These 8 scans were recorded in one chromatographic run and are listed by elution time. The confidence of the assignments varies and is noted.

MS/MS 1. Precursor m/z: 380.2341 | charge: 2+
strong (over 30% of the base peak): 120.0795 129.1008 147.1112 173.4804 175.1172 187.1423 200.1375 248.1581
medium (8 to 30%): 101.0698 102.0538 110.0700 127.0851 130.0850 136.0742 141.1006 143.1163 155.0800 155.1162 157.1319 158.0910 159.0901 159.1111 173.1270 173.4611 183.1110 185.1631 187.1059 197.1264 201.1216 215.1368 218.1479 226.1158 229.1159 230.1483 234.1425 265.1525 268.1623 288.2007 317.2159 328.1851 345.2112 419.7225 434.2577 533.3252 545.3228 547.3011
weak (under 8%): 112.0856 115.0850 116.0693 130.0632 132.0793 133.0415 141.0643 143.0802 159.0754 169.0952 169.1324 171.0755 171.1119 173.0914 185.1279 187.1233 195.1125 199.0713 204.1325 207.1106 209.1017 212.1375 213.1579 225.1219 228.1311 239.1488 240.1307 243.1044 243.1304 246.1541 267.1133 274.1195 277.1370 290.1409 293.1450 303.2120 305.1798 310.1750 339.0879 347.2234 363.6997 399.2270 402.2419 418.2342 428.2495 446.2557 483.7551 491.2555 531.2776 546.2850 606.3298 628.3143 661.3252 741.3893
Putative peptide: TIVEVAK [0.85]
Mods: none; Error: -0.2 ppm; Share of listed intensity explained: 35%
Peaks accounted for:
mz,ion
147.1112,y1
218.1479,y2
317.2159,y3
446.2557,y4
545.3228,y5
215.1368,b2
129.1008,y1-H2O
130.0850,y1-NH3
200.1375,y2-H2O
201.1216,y2-NH3
428.2495,y4-H2O
197.1264,b2-H2O
187.1423,a2
310.1750,int(VEV-H2O)
328.1851,int(VEV)
102.0538,imm E

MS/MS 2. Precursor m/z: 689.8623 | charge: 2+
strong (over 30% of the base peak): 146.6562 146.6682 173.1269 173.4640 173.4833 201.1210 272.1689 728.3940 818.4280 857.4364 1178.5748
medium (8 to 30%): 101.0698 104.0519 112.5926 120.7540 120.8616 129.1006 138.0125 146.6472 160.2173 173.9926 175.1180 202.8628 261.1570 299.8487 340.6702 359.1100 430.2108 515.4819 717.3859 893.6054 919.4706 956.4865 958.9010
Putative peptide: TVTGTTTSTSAVPR [0.90]
Mods: none; Error: +0.1 ppm; Share of listed intensity explained: 30%; Protein's organism: Labeo rohita
Peaks accounted for:
mz,ion
175.1180,y1
272.1689,y2
717.3859,y7
818.4280,y8
919.4706,y9
1178.5748,y12
201.1210,b2
173.1269,a2

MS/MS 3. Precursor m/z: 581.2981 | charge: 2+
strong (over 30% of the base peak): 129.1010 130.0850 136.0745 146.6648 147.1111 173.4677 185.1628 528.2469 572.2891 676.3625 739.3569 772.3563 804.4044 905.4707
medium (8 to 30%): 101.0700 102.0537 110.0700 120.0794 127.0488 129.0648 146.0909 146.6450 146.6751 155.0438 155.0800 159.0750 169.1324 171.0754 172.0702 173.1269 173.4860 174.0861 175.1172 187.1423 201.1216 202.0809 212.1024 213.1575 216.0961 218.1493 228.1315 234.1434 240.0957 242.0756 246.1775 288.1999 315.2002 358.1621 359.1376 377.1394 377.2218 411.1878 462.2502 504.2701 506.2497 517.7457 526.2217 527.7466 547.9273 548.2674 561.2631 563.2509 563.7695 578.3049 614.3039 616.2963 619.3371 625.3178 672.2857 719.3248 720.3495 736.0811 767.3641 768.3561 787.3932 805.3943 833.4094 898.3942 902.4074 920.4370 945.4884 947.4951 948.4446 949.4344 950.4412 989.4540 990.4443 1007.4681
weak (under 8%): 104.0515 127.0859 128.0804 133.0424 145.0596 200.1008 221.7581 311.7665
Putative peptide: QQTQGLEMVK [0.85]
Mods: none; Error: -3.7 ppm; Share of listed intensity explained: 32%; Protein's organism: Labeo rohita
Peaks accounted for:
mz,ion
147.1111,y1
246.1775,y2
377.2218,y3
506.2497,y4
619.3371,y5
676.3625,y6
804.4044,y7
905.4707,y8
358.1621,b3
129.1010,y1-H2O
130.0850,y1-NH3
787.3932,y7-NH3
240.0957,b2-NH3
526.2217,b5-NH3
767.3641,b7-H2O
768.3561,b7-NH3
898.3942,b8-H2O
101.0700,a1
572.2891,precursor-H2O++
102.0537,imm E
104.0515,imm M

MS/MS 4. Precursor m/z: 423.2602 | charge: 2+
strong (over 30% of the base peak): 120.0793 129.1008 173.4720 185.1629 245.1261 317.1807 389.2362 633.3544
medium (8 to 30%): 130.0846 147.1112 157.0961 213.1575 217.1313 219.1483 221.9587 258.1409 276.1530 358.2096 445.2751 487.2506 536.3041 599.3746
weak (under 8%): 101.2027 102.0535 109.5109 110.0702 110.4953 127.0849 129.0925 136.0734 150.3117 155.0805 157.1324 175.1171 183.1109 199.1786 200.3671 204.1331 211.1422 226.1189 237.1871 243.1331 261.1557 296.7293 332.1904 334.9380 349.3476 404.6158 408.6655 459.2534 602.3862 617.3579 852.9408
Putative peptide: LVPFLEK [0.85]
Mods: none; Error: +0.0 ppm; Share of listed intensity explained: 66%
Peaks accounted for:
mz,ion
147.1112,y1
276.1530,y2
389.2362,y3
536.3041,y4
633.3544,y5
317.1807,y5++
213.1575,b2
129.1008,y1-H2O
130.0846,y1-NH3
258.1409,y2-H2O
185.1629,a2
217.1313,int(PF-CO)
243.1331,int(LE)
245.1261,int(PF)
261.1557,int(FL)
358.2096,int(PFL)
487.2506,int(PFLE)
102.0535,imm E
120.0793,imm F

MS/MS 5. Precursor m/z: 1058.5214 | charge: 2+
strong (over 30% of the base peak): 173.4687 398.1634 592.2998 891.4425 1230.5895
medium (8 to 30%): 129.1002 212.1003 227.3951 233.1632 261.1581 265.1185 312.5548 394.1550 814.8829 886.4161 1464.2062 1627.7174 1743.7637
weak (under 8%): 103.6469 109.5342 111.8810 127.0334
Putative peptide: FLLDPNADPNQPTTPQGYK [0.60]
Peaks accounted for:
mz,ion
592.2998,y5
891.4425,y8
1230.5895,y11
261.1581,b2
886.4161,b8
129.1002,y1-H2O
233.1632,a2
398.1634,int(DPNA)

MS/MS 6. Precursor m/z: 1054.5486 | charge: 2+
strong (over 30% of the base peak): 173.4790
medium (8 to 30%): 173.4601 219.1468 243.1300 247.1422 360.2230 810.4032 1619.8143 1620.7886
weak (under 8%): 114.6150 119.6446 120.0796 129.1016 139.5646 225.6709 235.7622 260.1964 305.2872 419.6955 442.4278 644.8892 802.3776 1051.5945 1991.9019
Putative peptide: VFIEPNTQENVTYAELLK [0.60]
Peaks accounted for:
mz,ion
260.1964,y2
1619.8143,y14
810.4032,y14++
247.1422,b2
360.2230,b3
129.1016,y1-H2O
219.1468,a2
120.0796,imm F

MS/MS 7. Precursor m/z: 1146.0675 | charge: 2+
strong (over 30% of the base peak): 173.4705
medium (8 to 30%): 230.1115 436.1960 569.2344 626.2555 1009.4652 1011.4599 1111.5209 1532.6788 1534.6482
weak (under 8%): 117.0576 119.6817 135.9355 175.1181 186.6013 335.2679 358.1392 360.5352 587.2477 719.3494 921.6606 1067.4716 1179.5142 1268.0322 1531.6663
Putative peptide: not identified

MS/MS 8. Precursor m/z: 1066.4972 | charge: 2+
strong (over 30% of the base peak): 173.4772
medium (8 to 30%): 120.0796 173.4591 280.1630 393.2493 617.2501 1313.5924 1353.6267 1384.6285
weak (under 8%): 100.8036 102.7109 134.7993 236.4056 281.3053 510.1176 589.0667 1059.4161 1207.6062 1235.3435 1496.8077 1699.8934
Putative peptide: unidentified

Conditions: Origin (species): Labeo rohita. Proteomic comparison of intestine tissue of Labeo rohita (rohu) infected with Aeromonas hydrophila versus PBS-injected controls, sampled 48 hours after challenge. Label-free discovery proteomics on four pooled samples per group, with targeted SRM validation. Proteins were subjected to digestion with trypsin. Tandem mass spectra were obtained on Orbitrap Fusion by means of HCD fragmentation.